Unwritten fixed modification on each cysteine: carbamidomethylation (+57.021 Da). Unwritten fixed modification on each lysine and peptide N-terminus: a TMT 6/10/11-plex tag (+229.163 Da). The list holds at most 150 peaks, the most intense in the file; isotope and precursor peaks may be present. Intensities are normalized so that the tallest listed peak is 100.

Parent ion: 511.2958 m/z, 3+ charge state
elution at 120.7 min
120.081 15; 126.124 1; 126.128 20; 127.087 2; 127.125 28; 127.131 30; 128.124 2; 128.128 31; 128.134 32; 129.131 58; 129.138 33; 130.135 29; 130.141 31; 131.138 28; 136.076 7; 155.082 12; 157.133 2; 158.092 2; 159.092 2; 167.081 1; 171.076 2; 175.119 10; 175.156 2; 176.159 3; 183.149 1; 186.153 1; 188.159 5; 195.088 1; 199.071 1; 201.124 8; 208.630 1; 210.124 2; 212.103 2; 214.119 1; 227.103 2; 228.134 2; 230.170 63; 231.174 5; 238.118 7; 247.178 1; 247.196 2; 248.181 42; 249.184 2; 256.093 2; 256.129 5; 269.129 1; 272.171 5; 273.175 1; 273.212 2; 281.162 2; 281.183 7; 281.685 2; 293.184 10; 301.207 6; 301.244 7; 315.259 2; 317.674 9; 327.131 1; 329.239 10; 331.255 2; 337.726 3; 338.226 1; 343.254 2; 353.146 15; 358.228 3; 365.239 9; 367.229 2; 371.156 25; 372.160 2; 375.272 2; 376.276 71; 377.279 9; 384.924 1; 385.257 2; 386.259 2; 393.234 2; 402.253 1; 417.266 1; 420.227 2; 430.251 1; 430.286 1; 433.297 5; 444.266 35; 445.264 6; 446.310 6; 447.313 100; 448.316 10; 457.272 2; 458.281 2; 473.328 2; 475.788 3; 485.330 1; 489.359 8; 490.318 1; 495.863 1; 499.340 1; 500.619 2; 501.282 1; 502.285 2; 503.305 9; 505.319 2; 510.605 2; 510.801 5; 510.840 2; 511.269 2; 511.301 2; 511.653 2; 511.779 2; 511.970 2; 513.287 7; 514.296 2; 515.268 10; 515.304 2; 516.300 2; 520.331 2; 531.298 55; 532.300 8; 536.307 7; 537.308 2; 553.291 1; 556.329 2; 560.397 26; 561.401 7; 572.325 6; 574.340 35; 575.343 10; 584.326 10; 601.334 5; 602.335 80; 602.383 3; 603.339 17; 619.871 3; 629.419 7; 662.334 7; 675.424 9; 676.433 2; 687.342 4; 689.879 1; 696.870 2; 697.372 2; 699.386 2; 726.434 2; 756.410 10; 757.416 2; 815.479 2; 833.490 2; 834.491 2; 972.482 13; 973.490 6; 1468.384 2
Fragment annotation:
- 126.12: reporter
- 126.13: reporter
- 127.09: int. PG-CO
- 127.13: reporter
- 127.13: reporter
- 128.12: reporter
- 128.13: reporter
- 128.13: reporter
- 129.13: reporter
- 129.14: reporter
- 130.14: reporter
- 130.14: reporter
- 131.14: reporter
- 155.08: int. PG
- 230.17: tag ion
- 231.17: tag ion M+1
- 238.12: int. SAP-H2O
- 256.13: int. SAP
- 301.24: a1
- 329.24: b1
- 371.16: int. DSAP
- 372.16: int. DSAP M+1
- 376.28: y1
- 377.28: y1 M+1
- 430.29: y2-NH3
- 444.27: b2
- 447.31: y2
- 448.32: y2 M+1
- 503.31: a3
- 513.29: b3-H2O
- 531.30: b3
- 532.30: b3 M+1
- 560.40: y3
- 561.40: y3 M+1
- 574.34: a4
- 575.34: a4 M+1
- 584.33: b4-H2O
- 602.34: b4
- 603.34: b4 M+1
- 675.42: y4
- 676.43: y4 M+1
- 699.39: b5
- 756.41: b6
- 757.42: b6 M+1
- 815.48: y6-H2O
- 833.49: y6
- 834.49: y6 M+1
- 972.48: b8
- 973.49: b8 M+1
Possible peptides:
#1 VDSAPGTDLAK - 99%
Mass error: -0.2 ppm; Share of listed intensity explained: 74%; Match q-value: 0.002; Order not shown by the fragments: none

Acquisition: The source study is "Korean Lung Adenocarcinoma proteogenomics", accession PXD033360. Sample species: Homo sapiens. Sample details: material: lung tissue; clinical group: never-smoker lung adenocarcinoma without EGFR or ALK alteration; extract: tryptic peptides, high-pH reversed-phase fraction, global proteome; fraction: 9. The digestion used trypsin. The instrument was Q Exactive, and the fragmentation method was HCD.